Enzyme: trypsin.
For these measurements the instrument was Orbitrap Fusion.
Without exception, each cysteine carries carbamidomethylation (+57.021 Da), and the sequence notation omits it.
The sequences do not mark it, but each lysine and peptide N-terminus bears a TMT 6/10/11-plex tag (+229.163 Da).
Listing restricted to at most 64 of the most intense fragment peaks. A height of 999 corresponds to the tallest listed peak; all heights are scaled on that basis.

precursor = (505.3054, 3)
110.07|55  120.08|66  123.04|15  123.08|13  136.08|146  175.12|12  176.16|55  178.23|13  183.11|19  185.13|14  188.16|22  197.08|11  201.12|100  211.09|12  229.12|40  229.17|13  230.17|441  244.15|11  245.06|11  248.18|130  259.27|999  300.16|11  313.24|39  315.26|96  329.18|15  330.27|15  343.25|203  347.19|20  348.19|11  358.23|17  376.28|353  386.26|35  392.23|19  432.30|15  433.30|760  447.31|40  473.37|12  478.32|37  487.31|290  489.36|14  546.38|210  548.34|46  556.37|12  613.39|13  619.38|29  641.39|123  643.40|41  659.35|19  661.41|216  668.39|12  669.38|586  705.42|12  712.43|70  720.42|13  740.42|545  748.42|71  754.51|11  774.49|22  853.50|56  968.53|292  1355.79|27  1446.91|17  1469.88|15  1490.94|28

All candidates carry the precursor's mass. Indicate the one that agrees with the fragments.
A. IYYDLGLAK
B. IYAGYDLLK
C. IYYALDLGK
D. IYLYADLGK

Chosen: C (IYYALDLGK). In terms of matched b and y ions, the counts are 4 for A, 3 for B, 10 for C and 7 for D.

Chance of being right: 0.99
Assigned peaks:
- Imm-Y, 136.08
- AL internal, 185.13
- LD-CO internal, 201.12
- LD internal, 229.12
- intact tag, 230.17
- ALD internal, 300.16
- a1, 315.26
- b1, 343.25
- YAL internal, 348.19
- y1, 376.28
- y2, 433.30
- a2, 478.32
- y3, 546.38
- a3, 641.39
- y4-H2O, 643.40
- y4, 661.41
- b3, 669.38
- a4, 712.43
- b4, 740.42
- y5, 774.49
- b5, 853.50
- b6, 968.53